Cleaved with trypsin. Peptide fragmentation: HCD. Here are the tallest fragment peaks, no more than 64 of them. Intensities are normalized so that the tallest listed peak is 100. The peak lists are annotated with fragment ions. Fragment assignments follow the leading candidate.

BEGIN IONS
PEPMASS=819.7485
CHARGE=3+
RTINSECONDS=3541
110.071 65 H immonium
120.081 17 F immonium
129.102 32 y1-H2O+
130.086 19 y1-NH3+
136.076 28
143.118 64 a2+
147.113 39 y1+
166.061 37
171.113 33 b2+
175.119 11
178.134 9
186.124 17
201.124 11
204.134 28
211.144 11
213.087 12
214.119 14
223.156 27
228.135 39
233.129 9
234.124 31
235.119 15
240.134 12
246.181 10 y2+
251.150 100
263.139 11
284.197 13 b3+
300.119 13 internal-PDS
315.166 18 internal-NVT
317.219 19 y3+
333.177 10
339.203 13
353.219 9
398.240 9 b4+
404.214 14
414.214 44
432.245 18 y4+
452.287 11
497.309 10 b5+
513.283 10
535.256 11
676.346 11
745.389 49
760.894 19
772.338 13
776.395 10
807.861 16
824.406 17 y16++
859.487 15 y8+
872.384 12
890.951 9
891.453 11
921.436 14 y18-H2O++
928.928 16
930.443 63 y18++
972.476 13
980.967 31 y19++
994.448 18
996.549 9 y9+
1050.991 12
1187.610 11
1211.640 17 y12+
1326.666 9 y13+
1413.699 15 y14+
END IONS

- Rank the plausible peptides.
  GILNVTPDSFSDGGTHNSLIDAVK
Chance of being right: 0.99

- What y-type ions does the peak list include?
  y1, y2, y3, y4, y8, y9, y12, y13, y14, y16, y18 and y19.

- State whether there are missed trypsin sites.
  No missed sites.

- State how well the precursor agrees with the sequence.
  theoretical_mz=819.7467; error=+2.2 ppm.